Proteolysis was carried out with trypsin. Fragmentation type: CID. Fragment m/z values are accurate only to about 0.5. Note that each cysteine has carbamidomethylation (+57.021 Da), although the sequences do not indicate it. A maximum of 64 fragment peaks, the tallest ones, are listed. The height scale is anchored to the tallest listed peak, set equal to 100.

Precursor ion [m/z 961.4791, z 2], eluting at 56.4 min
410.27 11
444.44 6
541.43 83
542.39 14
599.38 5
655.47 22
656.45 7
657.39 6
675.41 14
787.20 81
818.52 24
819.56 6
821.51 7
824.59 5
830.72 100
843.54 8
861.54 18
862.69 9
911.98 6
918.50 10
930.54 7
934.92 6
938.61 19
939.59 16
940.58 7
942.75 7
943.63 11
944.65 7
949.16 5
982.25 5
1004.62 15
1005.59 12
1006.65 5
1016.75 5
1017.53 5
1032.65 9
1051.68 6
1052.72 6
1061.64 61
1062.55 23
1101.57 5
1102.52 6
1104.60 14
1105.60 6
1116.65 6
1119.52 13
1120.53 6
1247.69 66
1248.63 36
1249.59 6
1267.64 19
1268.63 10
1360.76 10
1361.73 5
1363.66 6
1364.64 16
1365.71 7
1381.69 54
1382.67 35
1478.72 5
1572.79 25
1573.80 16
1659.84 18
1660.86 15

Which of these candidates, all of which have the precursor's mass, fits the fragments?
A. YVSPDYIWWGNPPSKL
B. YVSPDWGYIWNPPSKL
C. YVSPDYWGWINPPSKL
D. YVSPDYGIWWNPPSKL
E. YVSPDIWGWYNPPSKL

The answer is YVSPDIWGWYNPPSKL, option E.

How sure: 99%
Fragment ions: 830.72 is y14++; 541.43 is y5; 787.20 is y13++; 1247.69 is y10; 1061.64 is y9; 1381.69 is b11; 1248.63 is y10 isotope; 1382.67 is b11 isotope; 1572.79 is y13; 818.52 is y7; 1062.55 is y9 isotope; 655.47 is y6; 1267.64 is b10; 1659.84 is y14; 861.54 is b7; 1573.80 is y13 isotope; 1364.64 is b11-NH3; 1660.86 is y14 isotope; 1004.62 is y8; 1104.60 is b9; 675.41 is b6; 542.39 is y5 isotope; 918.50 is b8; 1268.63 is b10 isotope; 1360.76 is y11; 862.69 is b7 isotope; 843.54 is b7-H2O; 1365.71 is b11-NH3 isotope; 821.51 is y14-H2O++; 656.45 is y6 isotope; 1363.66 is b11-H2O; 444.44 is y4; 1105.60 is b9 isotope; 819.56 is y7 isotope; 1478.72 is b12; 1361.73 is y11 isotope